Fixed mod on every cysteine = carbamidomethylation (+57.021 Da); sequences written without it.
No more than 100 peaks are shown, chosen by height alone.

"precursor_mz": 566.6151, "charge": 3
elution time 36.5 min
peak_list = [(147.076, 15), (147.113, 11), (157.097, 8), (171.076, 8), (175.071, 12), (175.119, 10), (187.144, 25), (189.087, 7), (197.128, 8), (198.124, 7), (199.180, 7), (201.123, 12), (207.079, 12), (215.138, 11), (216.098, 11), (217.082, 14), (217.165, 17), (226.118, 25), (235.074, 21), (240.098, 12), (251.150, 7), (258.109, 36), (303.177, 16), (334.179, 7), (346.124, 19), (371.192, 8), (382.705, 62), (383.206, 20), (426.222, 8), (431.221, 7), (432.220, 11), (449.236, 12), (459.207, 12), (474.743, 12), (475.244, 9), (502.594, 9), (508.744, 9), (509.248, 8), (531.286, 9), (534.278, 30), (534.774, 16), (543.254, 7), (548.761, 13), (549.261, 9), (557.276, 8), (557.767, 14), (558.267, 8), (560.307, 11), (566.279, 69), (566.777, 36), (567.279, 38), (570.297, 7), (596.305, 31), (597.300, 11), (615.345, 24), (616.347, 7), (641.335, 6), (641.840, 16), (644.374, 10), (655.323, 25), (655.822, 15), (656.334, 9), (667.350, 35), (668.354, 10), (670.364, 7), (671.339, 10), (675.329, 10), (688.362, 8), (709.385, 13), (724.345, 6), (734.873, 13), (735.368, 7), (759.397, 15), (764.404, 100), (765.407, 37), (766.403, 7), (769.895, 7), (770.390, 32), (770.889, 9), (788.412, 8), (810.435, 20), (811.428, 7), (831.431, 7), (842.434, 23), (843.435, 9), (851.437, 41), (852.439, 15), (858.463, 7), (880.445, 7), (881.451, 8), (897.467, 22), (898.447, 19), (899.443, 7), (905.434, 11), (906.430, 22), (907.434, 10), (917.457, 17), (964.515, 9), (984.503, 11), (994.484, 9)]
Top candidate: SSTISEELSPPSHQAK
Match probability: 99%
Modified residues: none | Elemental formula: C71H116N20O28 | Calculated monoisotopic mass: 1696.8268 Da | Precursor error: -2.0 ppm | Matched intensity: 33% | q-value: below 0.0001 | Source protein: Nuclear mitotic apparatus protein 1 (NUMA1, A0ABI0P0E9) | Position in protein: 161-176 | Residues the ladder does not order: T3-I4, S5-E7, S12-A15
Annotated peaks: 764.404 -> y7+, 382.705 -> y7++, 851.437 -> y8+, 765.407 -> y7+ isotope, 258.109 -> b3-H2O+, 667.350 -> y6+, 655.323 -> y12++, 383.206 -> y7++ isotope, 346.124 -> internal-SEE, 852.439 -> y8+ isotope, 655.822 -> y12++ isotope, 147.076 -> a2+, 175.071 -> b2+, 201.123 -> y2-NH3+, 459.207 -> internal-ISEE, 147.113 -> y1+, 668.354 -> y6+ isotope, 964.515 -> y9+, 371.192 -> b4-H2O+, 426.222 -> y8++, 570.297 -> y5+, 334.179 -> y6++
Probably mixed in: QREELGQGLQGVEQK, 3+, precursor 566.96. Ions: 543.254 -> b4+, 560.307 -> y5+, 656.334 -> b5+, 688.362 -> y6+, 858.463 -> y8+

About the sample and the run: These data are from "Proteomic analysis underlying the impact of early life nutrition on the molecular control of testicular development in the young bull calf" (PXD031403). Origin (species): Bos taurus. Enzyme used for proteolysis: trypsin. MS/MS on Q Exactive, fragmentation by HCD.